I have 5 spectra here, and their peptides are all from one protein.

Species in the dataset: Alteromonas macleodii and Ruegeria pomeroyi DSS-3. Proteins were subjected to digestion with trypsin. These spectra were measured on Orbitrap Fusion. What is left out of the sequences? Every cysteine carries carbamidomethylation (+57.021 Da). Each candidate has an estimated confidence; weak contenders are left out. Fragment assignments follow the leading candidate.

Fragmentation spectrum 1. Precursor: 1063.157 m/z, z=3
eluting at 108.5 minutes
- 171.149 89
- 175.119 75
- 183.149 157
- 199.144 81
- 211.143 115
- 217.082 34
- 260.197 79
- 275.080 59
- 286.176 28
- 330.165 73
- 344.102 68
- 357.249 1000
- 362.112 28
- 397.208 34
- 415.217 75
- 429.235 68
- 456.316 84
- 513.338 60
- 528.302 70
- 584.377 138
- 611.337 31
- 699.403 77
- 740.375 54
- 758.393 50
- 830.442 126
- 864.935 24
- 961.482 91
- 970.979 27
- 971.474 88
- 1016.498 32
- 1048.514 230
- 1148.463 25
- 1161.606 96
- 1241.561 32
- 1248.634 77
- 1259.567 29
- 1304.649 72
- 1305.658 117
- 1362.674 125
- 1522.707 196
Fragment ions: 260.197 -> y2 | 357.249 -> y3 | 456.316 -> y4 | 513.338 -> y5 | 584.377 -> y6 | 699.403 -> y7 | 830.442 -> y8 | 961.482 -> y9 | 1048.514 -> y10 | 1161.606 -> y11 | 1248.634 -> y12 | 1305.658 -> y13 | 1362.674 -> y14 | 1522.707 -> y15 | 199.144 -> b2 | 286.176 -> b3 | 415.217 -> b4 | 528.302 -> b5 | 758.393 -> b7 | 397.208 -> b4-H2O | 611.337 -> b6-H2O | 740.375 -> b7-H2O | 1259.567 -> b13-H2O | 171.149 -> a2 | 183.149 -> int PL-CO | 211.143 -> int PL | 217.082 -> int SE | 275.080 -> int CGG | 330.165 -> int SEI | 362.112 -> int CGGS | 429.235 -> int VSEI
Top candidate: VVSEITESNGSSSMASVCGGSLSMMDAGVPLK [99%]

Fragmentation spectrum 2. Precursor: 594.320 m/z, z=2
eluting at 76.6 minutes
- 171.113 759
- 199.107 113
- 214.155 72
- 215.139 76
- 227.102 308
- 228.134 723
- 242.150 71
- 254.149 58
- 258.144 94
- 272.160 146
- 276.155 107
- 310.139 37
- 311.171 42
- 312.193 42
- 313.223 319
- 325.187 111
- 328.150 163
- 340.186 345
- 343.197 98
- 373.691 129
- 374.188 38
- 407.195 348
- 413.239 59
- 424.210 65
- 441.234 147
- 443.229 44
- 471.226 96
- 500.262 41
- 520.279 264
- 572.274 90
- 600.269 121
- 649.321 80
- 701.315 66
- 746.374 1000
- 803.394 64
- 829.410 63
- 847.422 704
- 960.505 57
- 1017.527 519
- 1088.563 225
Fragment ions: 276.155 -> y2 | 407.195 -> y3 | 520.279 -> y4 | 649.321 -> y5 | 746.374 -> y6 | 373.691 -> y6^2 | 847.422 -> y7 | 424.210 -> y7^2 | 960.505 -> y8 | 1017.527 -> y9 | 1088.563 -> y10 | 171.113 -> b2 | 228.134 -> b3 | 258.144 -> y2-H2O | 829.410 -> y7-H2O | 500.262 -> y9-H2O^2 | 199.107 -> int TP | 215.139 -> int IT | 227.102 -> int PE | 242.150 -> int AGI | 254.149 -> int GIT-H2O | 272.160 -> int GIT | 310.139 -> int TPE-H2O | 312.193 -> int ITP | 328.150 -> int TPE | 340.186 -> int PEI | 343.197 -> int AGIT | 441.234 -> int ITPE | 471.226 -> int PEIM | 600.269 -> int PEIME
Top candidate: VAGITPEIMEK [99%]

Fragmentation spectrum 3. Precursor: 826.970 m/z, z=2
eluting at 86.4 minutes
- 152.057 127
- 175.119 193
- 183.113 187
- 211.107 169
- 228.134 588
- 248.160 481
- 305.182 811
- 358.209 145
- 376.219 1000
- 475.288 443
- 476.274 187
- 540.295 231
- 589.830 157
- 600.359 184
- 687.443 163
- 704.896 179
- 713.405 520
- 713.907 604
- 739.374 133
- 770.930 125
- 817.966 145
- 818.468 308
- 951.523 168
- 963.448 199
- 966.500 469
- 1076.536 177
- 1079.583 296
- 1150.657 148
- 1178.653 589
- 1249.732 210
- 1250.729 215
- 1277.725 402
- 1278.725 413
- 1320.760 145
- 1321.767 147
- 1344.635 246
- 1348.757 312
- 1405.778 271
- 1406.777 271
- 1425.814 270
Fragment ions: 248.160 -> y2 | 305.182 -> y3 | 376.219 -> y4 | 475.288 -> y5 | 687.443 -> y7 | 600.359 -> y11^2 | 1425.814 -> y13 | 713.405 -> y13^2 | 228.134 -> b2 | 966.500 -> b8 | 1079.583 -> b9 | 540.295 -> b9^2 | 1178.653 -> b10 | 589.830 -> b10^2 | 1277.725 -> b11 | 1348.757 -> b12 | 1405.778 -> b13 | 358.209 -> y4-H2O | 704.896 -> y13-NH3^2 | 211.107 -> b2-NH3 | 1150.657 -> a10 | 1249.732 -> a11 | 1320.760 -> a12 | 817.966 -> prec-H2O^2 | 739.374 -> int PEQRLD | 713.907 -> y13^2 isotope | 1250.729 -> a11 isotope | 1278.725 -> b11 isotope | 1321.767 -> a12 isotope | 1406.777 -> b13 isotope
Top candidate: LNPEQRLDLVVAGTK [99%]

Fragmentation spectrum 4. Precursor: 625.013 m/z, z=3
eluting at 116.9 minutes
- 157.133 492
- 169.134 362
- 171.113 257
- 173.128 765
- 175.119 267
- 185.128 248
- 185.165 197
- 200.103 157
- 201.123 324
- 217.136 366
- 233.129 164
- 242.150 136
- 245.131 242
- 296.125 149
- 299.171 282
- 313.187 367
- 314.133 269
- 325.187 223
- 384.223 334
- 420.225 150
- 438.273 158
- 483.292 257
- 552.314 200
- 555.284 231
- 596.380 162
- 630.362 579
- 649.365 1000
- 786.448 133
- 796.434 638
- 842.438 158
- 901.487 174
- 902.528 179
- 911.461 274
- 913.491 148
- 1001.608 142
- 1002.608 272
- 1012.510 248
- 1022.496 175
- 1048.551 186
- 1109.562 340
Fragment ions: 175.119 -> y1 | 552.314 -> y4 | 649.365 -> y5 | 325.187 -> y5^2 | 796.434 -> y6 | 911.461 -> y7 | 1012.510 -> y8 | 1109.562 -> y9 | 555.284 -> y9^2 | 901.487 -> y16^2 | 185.128 -> b2 | 313.187 -> b3 | 384.223 -> b4 | 483.292 -> b5 | 596.380 -> b6 | 157.133 -> a2 | 171.113 -> int AV | 200.103 -> int QA | 242.150 -> int LQ | 296.125 -> int PTD-H2O | 299.171 -> int QAV | 314.133 -> int PTD
Top candidate: ALQAVLPAPTDFPYTIR [99%]

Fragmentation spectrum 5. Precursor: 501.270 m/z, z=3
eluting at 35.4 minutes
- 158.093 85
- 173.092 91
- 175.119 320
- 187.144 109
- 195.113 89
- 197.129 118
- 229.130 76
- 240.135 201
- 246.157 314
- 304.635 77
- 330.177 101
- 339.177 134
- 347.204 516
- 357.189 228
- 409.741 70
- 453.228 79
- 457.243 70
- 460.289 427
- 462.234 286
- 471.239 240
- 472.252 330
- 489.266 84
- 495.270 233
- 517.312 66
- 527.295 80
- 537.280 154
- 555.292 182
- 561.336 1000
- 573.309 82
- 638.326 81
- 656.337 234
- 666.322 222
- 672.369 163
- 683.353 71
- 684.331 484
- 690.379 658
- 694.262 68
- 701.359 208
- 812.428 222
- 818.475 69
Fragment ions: 175.119 -> y1 | 246.157 -> y2 | 347.204 -> y3 | 460.289 -> y4 | 561.336 -> y5 | 690.379 -> y6 | 818.475 -> y7 | 409.741 -> y7^2 | 573.309 -> y10^2 | 357.189 -> b3 | 555.292 -> b5 | 684.331 -> b6 | 812.428 -> b7 | 471.239 -> b8^2 | 158.093 -> y1-NH3 | 229.130 -> y2-NH3 | 330.177 -> y3-NH3 | 672.369 -> y6-H2O | 339.177 -> b3-H2O | 537.280 -> b5-H2O | 666.322 -> b6-H2O | 462.234 -> b8-H2O^2 | 173.092 -> a2 | 527.295 -> a5 | 656.337 -> a6 | 495.270 -> prec-H2O^3
Top candidate: EARPTEKETLTAR [99%]

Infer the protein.
Polyribonucleotide nucleotidyltransferase (pnp, Q5LN23, Ruegeria pomeroyi).

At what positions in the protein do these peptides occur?
EARPTEKETLTAR (81-93), LNPEQRLDLVVAGTK (175-189), ALQAVLPAPTDFPYTIR (413-429), VVSEITESNGSSSMASVCGGSLSMMDAGVPLK (430-461), VAGITPEIMEK (515-525).

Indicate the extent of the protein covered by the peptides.
88 of its 714 residues (12%).